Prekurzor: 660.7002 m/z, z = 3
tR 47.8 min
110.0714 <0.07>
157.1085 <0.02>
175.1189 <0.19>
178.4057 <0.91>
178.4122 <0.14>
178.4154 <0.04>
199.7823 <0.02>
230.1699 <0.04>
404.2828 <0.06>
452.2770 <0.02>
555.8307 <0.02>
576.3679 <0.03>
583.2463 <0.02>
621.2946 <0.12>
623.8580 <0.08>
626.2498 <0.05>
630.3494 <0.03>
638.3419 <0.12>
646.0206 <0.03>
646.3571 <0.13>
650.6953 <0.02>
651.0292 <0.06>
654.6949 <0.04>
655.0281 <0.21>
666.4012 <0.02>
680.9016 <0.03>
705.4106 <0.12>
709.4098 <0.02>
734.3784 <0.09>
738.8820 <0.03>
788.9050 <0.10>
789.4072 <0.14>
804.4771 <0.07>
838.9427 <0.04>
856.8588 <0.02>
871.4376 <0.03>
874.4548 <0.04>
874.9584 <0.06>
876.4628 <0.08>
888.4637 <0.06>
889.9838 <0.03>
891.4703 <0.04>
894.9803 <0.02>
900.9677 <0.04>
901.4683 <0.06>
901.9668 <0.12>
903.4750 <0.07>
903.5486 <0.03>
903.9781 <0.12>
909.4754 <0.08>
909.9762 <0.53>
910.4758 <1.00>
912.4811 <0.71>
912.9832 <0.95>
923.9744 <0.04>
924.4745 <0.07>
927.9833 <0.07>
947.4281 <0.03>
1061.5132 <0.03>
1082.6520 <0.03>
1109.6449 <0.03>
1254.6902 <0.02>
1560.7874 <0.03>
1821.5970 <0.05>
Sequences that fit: unknown
Observed mass: 1979.079 Da

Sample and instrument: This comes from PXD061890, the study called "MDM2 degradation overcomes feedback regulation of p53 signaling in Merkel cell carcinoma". The sample analysed here came from Homo sapiens. The protease here was trypsin. Instrument = Orbitrap Fusion Lumos; fragmentation = HCD.